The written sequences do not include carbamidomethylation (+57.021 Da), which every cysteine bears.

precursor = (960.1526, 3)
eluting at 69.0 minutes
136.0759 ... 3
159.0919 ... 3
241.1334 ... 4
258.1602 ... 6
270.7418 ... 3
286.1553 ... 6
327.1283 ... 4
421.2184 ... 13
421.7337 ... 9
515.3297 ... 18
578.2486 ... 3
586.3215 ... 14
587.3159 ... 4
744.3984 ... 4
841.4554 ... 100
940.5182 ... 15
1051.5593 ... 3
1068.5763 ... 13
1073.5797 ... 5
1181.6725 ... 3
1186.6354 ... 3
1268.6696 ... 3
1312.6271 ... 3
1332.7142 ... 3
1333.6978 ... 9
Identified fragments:
515.3297  y5
744.3984  y8
841.4554  y9
940.5182  y10
1068.5763  y11
1181.6725  y12
286.1553  b2
1051.5593  y11-NH3
258.1602  a2
421.2184  a3
327.1283  int(PGGD)
136.0759  immonium Y
159.0919  immonium W
Peptide call: WVYEQYDTLIQGNSLQVPGGDAGVIR
Confidence in the match: 0.90
Calculated mass: 2877.4297 Da; Matched intensity: 75%; Bonds covered: 7 of 25; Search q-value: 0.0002; Precursor neutral mass: 2877.436 Da

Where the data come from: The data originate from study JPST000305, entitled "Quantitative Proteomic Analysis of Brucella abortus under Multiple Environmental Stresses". The sample was taken from Brucella abortus. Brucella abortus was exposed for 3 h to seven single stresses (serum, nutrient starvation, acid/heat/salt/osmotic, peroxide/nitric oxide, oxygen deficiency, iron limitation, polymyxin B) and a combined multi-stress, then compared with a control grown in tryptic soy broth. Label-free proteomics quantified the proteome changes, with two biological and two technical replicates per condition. Recorded for this sample: strain: 104-M; material: cells. Protease used: trypsin. Measurements were performed with Q Exactive as the instrument.